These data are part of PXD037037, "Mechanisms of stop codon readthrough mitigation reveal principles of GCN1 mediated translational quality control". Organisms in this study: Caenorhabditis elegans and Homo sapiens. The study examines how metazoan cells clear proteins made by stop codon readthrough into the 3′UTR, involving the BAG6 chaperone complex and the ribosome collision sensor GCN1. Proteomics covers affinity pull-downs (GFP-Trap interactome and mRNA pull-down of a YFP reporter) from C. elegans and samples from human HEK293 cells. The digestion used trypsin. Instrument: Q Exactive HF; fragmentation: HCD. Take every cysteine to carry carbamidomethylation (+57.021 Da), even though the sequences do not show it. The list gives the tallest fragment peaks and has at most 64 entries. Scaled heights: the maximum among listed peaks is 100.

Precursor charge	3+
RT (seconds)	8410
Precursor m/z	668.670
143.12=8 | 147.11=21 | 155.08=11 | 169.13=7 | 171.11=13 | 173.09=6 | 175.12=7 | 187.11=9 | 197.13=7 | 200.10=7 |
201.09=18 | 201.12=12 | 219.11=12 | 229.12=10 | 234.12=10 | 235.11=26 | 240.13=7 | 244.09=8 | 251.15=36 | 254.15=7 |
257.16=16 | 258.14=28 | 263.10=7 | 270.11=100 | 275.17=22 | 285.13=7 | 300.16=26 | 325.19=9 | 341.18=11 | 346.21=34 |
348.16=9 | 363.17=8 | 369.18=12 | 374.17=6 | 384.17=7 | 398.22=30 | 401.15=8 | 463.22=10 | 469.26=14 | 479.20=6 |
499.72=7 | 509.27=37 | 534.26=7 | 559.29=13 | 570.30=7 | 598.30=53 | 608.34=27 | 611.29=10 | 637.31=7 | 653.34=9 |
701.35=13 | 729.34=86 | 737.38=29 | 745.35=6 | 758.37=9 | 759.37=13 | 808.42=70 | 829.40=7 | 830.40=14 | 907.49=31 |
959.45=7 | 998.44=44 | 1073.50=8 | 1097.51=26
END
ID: LHFAEMPGDVVAEVYAQK (99%)
Modified residues: none
Chemical formula: C91H138N22O27S
Cleavages seen: 14 of 17
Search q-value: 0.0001
Protein match: Cytokinesis defective protein 7 (cyk-7, P34325)
Position in protein: 188-205
Species: Caenorhabditis elegans
Neutral mass: 2002.988 Da
Annotation: int. VA-CO (143.12); y1 (147.11); int. PG (155.08); int. VA (171.11); int. AE-CO (173.09); int. AQ (200.10); int. AE (201.09); int. EV-CO (201.12); int. FA (219.11); int. EV (229.12); int. YA (235.11); b2 (251.15); y2-H2O (257.16); y2-NH3 (258.14); int. PGD (270.11); y2 (275.17); int. HF (285.13); int. VAE (300.16); y3 (346.21); int. FAE (348.16); int. YAQ (363.17); int. PGDV (369.18); b3 (398.22); int. MPGD (401.15); int. AEVY (463.22); b4 (469.26); int. FAEM (479.20); b9 2+ (499.72); y4 (509.27); a5 (570.30); b5 (598.30); y5 (608.34); a6 (701.35); b6 (729.34); y6 (737.38); y14-H2O 2+ (759.37); y7 (808.42); y8 (907.49); b9 (998.44); b10 (1097.51)